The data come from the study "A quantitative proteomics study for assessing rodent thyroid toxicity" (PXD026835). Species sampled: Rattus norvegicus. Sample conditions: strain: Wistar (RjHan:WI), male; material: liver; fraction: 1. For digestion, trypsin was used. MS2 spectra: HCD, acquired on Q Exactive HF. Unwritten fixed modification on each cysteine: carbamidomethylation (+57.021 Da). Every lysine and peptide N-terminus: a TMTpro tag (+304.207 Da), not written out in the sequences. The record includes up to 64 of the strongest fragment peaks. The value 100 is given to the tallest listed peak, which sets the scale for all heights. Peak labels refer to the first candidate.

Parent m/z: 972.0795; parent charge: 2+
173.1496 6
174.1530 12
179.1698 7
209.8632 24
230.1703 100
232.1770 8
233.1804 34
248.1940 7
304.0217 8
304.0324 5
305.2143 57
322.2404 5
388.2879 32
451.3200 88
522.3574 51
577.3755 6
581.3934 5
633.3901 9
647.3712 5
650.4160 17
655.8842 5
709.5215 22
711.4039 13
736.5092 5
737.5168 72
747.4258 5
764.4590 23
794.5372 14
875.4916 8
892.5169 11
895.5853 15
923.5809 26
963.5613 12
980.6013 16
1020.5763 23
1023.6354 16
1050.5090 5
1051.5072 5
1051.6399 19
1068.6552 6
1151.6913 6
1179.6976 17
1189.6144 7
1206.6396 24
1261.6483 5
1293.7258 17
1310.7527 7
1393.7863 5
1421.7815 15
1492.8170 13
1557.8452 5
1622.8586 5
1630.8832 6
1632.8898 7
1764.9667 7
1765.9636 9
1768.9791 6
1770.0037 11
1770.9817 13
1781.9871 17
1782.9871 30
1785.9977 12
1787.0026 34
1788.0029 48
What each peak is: [(451.3200, "y1 +K"), (522.3574, "y2 +A"), (650.4160, "y3 +Q"), (764.4590, "y4 +N"), (892.5169, "y5 +Q"), (963.5613, "y6 +A"), (1020.5763, "y7 +G"), (1206.6396, "y9 +GE"), (737.5168, "b1 +K"), (794.5372, "b2 +G"), (923.5809, "b3 +E"), (980.6013, "b4 +G"), (1051.6399, "b5 +A"), (1179.6976, "b6 +Q"), (647.3712, "b7(2+) +N"), (711.4039, "b8(2+) +Q"), (633.3901, "y3-17"), (747.4258, "y4-17"), (875.4916, "y5-17"), (1189.6144, "y9-17"), (709.5215, "a1"), (895.5853, "a3"), (305.2143, "cleaved tag")]
Rank 1: KGEGAQNQAK [near certain, 99%]
Monoisotopic mass: 1942.1418 Da; Error: +1.4 ppm; Intensity explained: 49%; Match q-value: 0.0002; Taxon: Rattus norvegicus; Precursor neutral mass: 1942.144 Da; Stretches of unproven order: none